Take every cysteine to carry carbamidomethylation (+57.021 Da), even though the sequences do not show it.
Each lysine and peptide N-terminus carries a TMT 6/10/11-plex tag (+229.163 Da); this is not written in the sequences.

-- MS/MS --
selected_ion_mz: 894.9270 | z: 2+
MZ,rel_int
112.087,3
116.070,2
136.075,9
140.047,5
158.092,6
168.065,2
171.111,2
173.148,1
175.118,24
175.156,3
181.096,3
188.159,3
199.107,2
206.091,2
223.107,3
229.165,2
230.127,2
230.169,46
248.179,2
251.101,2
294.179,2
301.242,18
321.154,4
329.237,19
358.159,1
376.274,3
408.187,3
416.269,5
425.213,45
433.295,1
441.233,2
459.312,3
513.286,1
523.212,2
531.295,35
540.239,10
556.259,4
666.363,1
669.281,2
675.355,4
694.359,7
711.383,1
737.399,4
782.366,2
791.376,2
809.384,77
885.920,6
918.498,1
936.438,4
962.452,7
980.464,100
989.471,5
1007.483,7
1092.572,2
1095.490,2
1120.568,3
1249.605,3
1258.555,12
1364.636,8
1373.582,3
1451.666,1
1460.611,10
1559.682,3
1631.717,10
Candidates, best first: {"VSDYDPTIEDSYR": 0.99}
Modified residues: only the fixed ones
Molecular formula: C75[13C]4H118N17[15N]O29
Theoretical neutral mass: 1787.8417 Da
Precursor error: -1.2 ppm
Share of listed intensity explained: 89%
Bond coverage: 11 of 12
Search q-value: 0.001
Source protein: Small monomeric GTPase (NEMVEDRAFT_v1g187679, A7SAS1)
Position in protein: 37-49
Precursor neutral mass: 1787.839 Da
Specificity: one end was not made by the enzyme
Residues whose order the peaks leave open: P6-T7
Interpreted peaks: 112.09 = Imm-R-NH3, 136.08 = Imm-Y, 158.09 = y1-NH3, 171.11 = PT-CO internal, 175.12 = y1, 181.10 = PT-H2O internal, 199.11 = PT internal, 223.11 = SY-CO internal, 230.17 = intact tag, 251.10 = SY internal, 301.24 = a1, 321.15 = y2-NH3, 329.24 = b1, 358.16 = IED internal, 408.19 = y3-NH3, 416.27 = b2, 425.21 = y3, 441.23 = PTIE internal, 513.29 = b3-H2O, 523.21 = y4-NH3, 531.30 = b3, 540.24 = y4, 556.26 = PTIED internal, 666.36 = a4, 669.28 = y5, 694.36 = b4, 782.37 = y6, 791.38 = b5-H2O, 809.38 = b5, 885.92 = precursor-H2O^2+, 962.45 = y8-H2O, 980.46 = y8, 989.47 = b7-H2O, 1007.48 = b7, 1092.57 = a8, 1095.49 = y9, 1120.57 = b8, 1249.61 = b9, 1258.56 = y10, 1364.64 = b10, 1373.58 = y11, 1451.67 = b11, 1460.61 = y12

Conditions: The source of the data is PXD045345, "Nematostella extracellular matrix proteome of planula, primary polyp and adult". Organism: Nematostella vectensis. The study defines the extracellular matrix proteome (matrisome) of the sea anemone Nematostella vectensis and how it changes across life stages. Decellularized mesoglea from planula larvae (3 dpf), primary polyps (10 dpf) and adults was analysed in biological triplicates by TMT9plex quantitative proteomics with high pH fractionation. The sample: material: decellularized mesoglea (extracellular matrix). Protease used: trypsin. The experiment used Q Exactive as its mass spectrometer.